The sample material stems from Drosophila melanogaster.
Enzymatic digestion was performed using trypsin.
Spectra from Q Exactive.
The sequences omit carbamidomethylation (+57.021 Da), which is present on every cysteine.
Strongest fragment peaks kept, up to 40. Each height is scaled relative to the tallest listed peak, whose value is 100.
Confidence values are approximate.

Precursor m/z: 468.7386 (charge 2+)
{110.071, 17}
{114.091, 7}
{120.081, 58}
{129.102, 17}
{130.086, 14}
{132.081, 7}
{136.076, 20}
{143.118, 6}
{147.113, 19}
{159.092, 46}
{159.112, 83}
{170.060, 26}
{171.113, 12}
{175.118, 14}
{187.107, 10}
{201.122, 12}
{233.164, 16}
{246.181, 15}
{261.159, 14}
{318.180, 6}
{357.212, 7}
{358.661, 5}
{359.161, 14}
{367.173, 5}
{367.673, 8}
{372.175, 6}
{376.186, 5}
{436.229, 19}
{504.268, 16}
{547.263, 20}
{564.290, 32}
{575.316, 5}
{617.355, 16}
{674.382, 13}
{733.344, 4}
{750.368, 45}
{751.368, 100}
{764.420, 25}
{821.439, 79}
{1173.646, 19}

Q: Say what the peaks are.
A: 120.081 -> imm(F), 159.092 -> imm(W), 159.112 -> a2, 175.118 -> y1, 187.107 -> b2, 367.173 -> y5-NH3²⁺, 436.229 -> y3, 547.263 -> y4-NH3, 564.290 -> y4, 733.344 -> y5-NH3, 750.368 -> y5

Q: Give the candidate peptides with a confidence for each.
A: SVWQNFR
Posterior probability: 95%
Could also be: none

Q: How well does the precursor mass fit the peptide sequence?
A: From the calculated m/z, 468.7380, an error of +1.4 ppm follows.

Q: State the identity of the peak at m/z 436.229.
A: The m/z 436.229 peak is y3, meaning the last 3 residues (NFR), charge 1+.

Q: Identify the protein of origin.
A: Cytosol aminopeptidase (loopin-1, Q7K2S9), residues 419 to 425.